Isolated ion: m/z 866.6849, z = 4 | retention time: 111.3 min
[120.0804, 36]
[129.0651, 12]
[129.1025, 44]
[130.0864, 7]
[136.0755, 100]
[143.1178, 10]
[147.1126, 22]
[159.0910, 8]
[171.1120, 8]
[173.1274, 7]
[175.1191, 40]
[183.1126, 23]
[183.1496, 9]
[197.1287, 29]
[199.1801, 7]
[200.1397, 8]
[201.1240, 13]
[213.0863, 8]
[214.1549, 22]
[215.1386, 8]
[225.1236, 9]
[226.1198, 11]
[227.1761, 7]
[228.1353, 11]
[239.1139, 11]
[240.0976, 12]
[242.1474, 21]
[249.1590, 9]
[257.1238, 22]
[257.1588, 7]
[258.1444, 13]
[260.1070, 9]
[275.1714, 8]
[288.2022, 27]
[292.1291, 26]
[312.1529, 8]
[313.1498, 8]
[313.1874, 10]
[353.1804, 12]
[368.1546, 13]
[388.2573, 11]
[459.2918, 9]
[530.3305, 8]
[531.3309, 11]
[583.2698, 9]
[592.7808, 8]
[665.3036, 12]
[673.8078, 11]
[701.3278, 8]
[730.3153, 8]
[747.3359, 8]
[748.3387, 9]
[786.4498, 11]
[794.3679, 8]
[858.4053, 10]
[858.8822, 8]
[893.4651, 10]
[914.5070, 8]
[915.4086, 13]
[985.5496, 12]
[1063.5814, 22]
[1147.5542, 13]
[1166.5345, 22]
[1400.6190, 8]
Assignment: QLQEQHYQQYMQQLYQVQLAQQQAALQK selected as M+1 (80%); or anything else (20%)
Measured neutral mass: 3462.710 Da (M+1 peak)
Fragment annotation:
136.0755 immonium Y
129.1025 y1-H2O
292.1291 internal YQ
257.1238 internal QQ
214.1549 a2
147.1126 y1
1166.5345 b9-NH3
242.1474 b2
915.4086 b14-NH3^2
258.1444 y2-NH3
985.5496 y9
665.3036 b10-NH3^2
353.1804 b3-NH3
786.4498 y7
228.1353 internal QV
388.2573 y3
531.3309 y5 iso1
673.8078 b10^2
313.1874 internal QLA
748.3387 b6-NH3 iso1
225.1236 b2-NH3
583.2698 b9-H2O^2
260.1070 internal MQ
459.2918 y4
200.1397 internal QV-CO
858.8822 b13-NH3^2
530.3305 y5
914.5070 y8
794.3679 b12-H2O^2
275.1714 y2
747.3359 b6-NH3
730.3153 b11-H2O^2
130.0864 y1-NH3
257.1588 y5-NH3^2

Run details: Species: Homo sapiens. Recorded for this sample: strain: primary fibroblasts; material: cell pellet; genotype: wild type; time: 0 days of labeling; growth state: confluent quiescent. Enzymatic digestion was performed using trypsin. Fragmentation was carried out by HCD.